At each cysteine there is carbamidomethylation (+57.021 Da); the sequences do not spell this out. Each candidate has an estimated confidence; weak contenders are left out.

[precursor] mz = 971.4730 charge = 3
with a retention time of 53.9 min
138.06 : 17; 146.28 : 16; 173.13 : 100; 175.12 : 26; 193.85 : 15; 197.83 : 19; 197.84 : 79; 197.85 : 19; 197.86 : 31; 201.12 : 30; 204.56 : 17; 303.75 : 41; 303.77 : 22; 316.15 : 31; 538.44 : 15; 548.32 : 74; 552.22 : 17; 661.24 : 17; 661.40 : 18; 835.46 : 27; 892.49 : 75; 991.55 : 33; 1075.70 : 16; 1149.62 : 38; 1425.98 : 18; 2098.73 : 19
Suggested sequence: SLDSTETYSQHAQSLDGTVGSSIPLYR
Estimated confidence: probable
Elemental formula: C124H194N34O47; Precursor mass error: +4.7 ppm; Bond coverage: 9 of 26; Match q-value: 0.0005; Protein: Sorbin and SH3 domain containing 2 (SORBS2, A0A3Q2H6X9); Protein's organism: Equus caballus; Precursor neutral mass: 2911.397 Da; Stretches of unproven order: S1-L2, S4-D16, G17-T18, P24-Y26
Identified fragments:
m/z 173.13: a2
m/z 892.49: y8
m/z 548.32: y4
m/z 1149.62: y11
m/z 991.55: y9
m/z 316.15: b3
m/z 201.12: b2
m/z 835.46: y7
m/z 175.12: y1
m/z 661.40: y5

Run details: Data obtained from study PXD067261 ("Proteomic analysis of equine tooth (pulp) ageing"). Organism of origin: Equus caballus. Experimental condition: material: dental pulp of cheek tooth; extract: guanidine hydrochloride extract. Proteins were digested with trypsin. Acquisition was done on Q Exactive HF.